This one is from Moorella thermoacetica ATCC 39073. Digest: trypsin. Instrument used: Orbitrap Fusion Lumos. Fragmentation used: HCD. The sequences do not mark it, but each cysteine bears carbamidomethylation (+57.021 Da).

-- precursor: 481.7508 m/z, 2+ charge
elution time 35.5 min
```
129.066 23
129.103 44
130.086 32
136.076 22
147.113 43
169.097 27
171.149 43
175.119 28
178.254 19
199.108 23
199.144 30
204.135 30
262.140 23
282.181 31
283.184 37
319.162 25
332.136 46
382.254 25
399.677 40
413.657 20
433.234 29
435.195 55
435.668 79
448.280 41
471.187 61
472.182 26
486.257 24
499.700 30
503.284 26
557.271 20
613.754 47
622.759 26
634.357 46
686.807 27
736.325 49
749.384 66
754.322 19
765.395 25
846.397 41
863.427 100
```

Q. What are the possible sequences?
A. VNDWSTIK, 99%

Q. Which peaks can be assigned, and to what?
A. 129.103 is y1-H2O | 130.086 is y1-NH3 | 147.113 is y1 | 448.280 is y4 | 634.357 is y5 | 749.384 is y6 | 846.397 is y7-NH3 | 863.427 is y7

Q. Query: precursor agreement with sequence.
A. Calc. m/z 481.7507, error +0.2 ppm.

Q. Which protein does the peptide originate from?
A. Ribonuclease J (rnj, Q2RJK6), residues 520 to 527; the same sequence is also encoded elsewhere (other genes: 1).

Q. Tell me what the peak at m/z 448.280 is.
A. For m/z 448.280, the assignment is y4: the last 4 residues (STIK), charge 1+.